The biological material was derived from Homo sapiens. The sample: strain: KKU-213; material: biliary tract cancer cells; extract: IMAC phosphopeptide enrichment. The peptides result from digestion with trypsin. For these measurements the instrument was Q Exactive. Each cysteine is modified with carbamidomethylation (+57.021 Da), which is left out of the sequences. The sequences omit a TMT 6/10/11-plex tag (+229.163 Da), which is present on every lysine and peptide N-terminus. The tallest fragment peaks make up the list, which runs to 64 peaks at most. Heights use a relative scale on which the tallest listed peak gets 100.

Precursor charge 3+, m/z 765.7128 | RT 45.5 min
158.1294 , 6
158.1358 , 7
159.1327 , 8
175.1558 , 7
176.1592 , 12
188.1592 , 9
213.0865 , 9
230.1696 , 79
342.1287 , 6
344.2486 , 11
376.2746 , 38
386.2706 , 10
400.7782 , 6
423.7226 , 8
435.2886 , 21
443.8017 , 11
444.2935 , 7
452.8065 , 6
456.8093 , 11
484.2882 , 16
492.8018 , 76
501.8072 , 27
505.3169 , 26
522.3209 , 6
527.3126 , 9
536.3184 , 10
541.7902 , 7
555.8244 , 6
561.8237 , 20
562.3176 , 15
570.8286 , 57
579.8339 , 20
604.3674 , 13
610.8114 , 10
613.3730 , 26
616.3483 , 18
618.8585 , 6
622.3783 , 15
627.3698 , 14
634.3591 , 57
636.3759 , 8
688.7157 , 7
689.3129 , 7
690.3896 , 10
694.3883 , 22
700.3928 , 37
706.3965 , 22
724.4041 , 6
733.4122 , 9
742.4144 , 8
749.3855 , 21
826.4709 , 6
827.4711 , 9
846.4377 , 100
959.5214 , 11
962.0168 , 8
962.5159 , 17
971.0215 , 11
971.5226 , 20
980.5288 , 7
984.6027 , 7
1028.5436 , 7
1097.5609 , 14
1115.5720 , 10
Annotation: 376.2746 = y1 +K, 505.3169 = y2 +E, 634.3591 = y3 +E, 749.3855 = y4 +D, 846.4377 = y5 +P, 423.7226 = y5++, 959.5214 = y6 +I, 386.2706 = b1 +R, 400.7782 = b3++ +KG, 541.7902 = b5++ +S(+79.97)D, 616.3483 = y3-H2O, 1028.5436 = y7-H3PO4, 1115.5720 = y8-H3PO4, 435.2886 = b4-H3PO4++, 984.6027 = b5-H3PO4, 492.8018 = b5-H3PO4++, 536.3184 = b6-H3PO4++, 342.1287 = internal PDE, 230.1696 = whole tag
Shortlist:
- RKGS(+79.97)DSS(+79.97)IPDEEK, 95%
Elemental formula: C82[13C]12H160N21[15N]3O37P2; Theoretical neutral mass: 2294.1165 Da; Bond coverage: 9 of 12; Source protein: Probable JmjC domain-containing histone demethylation protein 2C (JMJD1C, Q15652)